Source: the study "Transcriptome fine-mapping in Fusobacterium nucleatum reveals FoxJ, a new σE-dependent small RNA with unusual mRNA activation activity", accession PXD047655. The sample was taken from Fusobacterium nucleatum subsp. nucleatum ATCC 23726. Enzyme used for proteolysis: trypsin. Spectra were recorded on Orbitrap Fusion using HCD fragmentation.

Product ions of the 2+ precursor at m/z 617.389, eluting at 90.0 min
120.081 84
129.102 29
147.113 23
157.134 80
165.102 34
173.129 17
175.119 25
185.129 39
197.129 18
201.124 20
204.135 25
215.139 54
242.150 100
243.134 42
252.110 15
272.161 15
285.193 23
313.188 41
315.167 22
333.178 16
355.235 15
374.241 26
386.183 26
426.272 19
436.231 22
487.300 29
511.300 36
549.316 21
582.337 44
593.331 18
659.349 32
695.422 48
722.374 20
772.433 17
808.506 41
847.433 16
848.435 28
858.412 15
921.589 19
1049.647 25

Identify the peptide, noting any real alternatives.
ALGALLLAHNLK
ID confidence: very strong

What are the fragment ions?
b(3) 242.150, a(2) 157.134, y(6) 695.422, y(5) 582.337, b(4) 313.188, y(7) 808.506, b(2) 185.129, y(4) 511.300, y(1)-H2O 129.102, y(3) 374.241, y(10) 1049.647, a(4) 285.193, y(1) 147.113, int. LAHN 436.231, b(5) 426.272, y(8) 921.589, int. HN 252.110, int. LGAL 355.235
Probably co-isolated: FTHISTGGGASLEFLEGK (3+, m/z 617.65): y(2) 204.135, y(3) 333.178, b(3) 386.183, y(5) 593.331, y(6) 722.374, b(9) 858.412